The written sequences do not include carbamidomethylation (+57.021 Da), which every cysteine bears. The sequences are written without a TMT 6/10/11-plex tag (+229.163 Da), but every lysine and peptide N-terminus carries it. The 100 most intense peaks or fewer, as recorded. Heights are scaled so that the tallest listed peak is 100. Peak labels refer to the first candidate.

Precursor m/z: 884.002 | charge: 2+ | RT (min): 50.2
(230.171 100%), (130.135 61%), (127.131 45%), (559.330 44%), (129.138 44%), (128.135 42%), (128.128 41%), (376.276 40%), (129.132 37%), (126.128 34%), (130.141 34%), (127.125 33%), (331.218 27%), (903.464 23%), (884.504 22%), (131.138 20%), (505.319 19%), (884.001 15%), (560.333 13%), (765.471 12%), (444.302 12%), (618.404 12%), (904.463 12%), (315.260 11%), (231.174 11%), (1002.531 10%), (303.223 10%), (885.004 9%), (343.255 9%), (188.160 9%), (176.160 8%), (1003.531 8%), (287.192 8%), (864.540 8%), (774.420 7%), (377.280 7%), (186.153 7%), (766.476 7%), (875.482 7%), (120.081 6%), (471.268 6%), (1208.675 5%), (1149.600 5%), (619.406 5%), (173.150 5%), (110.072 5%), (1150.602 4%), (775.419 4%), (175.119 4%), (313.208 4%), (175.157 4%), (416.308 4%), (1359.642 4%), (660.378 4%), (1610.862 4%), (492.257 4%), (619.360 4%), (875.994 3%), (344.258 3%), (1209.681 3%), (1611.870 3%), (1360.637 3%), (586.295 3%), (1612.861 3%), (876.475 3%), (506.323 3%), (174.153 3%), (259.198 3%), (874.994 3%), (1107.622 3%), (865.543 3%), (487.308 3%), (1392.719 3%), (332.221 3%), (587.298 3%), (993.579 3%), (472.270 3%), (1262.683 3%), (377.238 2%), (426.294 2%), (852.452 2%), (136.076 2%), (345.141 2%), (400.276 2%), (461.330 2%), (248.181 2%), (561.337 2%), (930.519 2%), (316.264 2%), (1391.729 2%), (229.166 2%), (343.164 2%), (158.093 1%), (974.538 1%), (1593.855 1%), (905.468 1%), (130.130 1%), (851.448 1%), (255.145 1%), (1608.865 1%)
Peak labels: 376.276 [y1]; 505.319 [y2]; 618.404 [y3]; 765.471 [y4]; 864.540 [y5]; 993.579 [y6]; 1107.622 [y7]; 1208.675 [y8]; 331.218 [b1]; 444.302 [b2]; 559.330 [b3]; 660.378 [b4]; 774.420 [b5]; 903.464 [b6]; 1002.531 [b7]; 1149.600 [b8]; 1262.683 [b9]; 1391.729 [b10]; 487.308 [y2-H2O]; 426.294 [b2-H2O]; 303.223 [a1]; 416.308 [a2]; 974.538 [a7]; 874.994 [p-H2O^2]; 875.482 [p-NH3^2]; 884.001 [p^2]; 343.164 [internal-NEV]; 345.141 [internal-TNE]; 120.081 [immonium F]; 230.171 [intact tag]; 126.128 [tag reporter]; 127.125 [tag reporter]; 127.131 [tag reporter]; 128.128 [tag reporter]; 128.135 [tag reporter]; 129.132 [tag reporter]; 129.138 [tag reporter]; 130.130 [tag reporter]; 130.135 [tag reporter]; 130.141 [tag reporter]; 131.138 [tag reporter]; 231.174 [intact tag+i]; 332.221 [b1+i]; 377.280 [y1+i]; 506.323 [y2+i]; 560.333 [b3+i]; 561.337 [b3+2i]; 619.406 [y3+i]; 766.476 [y4+i]; 775.419 [b5+i]; 865.543 [y5+i]; 884.504 [p^2+i]; 885.004 [p^2+2i]; 904.463 [b6+i]; 905.468 [b6+2i]; 1003.531 [b7+i]; 1150.602 [b8+i]; 1209.681 [y8+i]
Best match: TLDTNEVFLEK - 0.99
Molecular formula: C74[13C]8H133N15[15N]2O25; Bond coverage: 10 of 10; Measured neutral mass: 1765.989 Da; Stretches of unproven order: none

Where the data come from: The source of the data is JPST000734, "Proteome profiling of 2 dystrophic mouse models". Organism of origin: Mus musculus. Experimental condition: strain: C57BL/6 background; material: tibialis anterior muscle; health: mixed: healthy and Duchenne muscular dystrophy models; time: 80 weeks of age; multiplexed genotypes: wild type, mdx, mdx52 (3 mice each); fraction: IEF fraction 28. Digested with trypsin. Fragmentation was carried out by HCD, with Q Exactive as the instrument.